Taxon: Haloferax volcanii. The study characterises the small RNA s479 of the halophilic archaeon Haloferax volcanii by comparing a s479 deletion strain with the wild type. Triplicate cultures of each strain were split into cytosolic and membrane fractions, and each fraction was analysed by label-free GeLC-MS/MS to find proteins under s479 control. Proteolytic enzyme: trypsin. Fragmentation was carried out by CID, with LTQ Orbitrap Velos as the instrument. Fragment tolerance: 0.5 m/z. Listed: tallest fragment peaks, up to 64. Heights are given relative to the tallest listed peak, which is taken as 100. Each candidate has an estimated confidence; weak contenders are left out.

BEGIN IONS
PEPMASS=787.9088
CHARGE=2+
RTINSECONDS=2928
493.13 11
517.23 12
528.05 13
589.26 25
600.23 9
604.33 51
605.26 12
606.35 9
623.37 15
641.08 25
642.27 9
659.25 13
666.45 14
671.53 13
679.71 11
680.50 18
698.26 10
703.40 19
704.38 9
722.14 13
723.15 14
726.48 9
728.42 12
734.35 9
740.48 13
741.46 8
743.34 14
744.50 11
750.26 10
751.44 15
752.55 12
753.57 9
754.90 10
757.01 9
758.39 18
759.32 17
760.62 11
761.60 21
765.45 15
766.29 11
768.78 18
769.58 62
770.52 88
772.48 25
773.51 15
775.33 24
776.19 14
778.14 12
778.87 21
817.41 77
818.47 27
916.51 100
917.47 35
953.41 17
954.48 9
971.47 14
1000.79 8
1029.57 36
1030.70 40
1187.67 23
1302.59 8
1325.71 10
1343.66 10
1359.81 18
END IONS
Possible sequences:
* SQGDGTIVNVSSVVGR	almost certain
Mods: none
Monoisotopic mass: 1573.8060 Da
Share of listed intensity explained: 43%
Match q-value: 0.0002
Measured neutral mass: 1573.803 Da
Fragment matches:
517.23  y5
604.33  y6
605.26  y6 isotope
659.25  b7
680.50  y14++
703.40  y7
704.38  y7 isotope
758.39  b8
778.87  prec-H2O++
817.41  y8
818.47  y8 isotope
916.51  y9
917.47  y9 isotope
953.41  b10-H2O
971.47  b10
1029.57  y10
1187.67  y12
1302.59  y13
1325.71  b14-H2O
1343.66  b14
1359.81  y14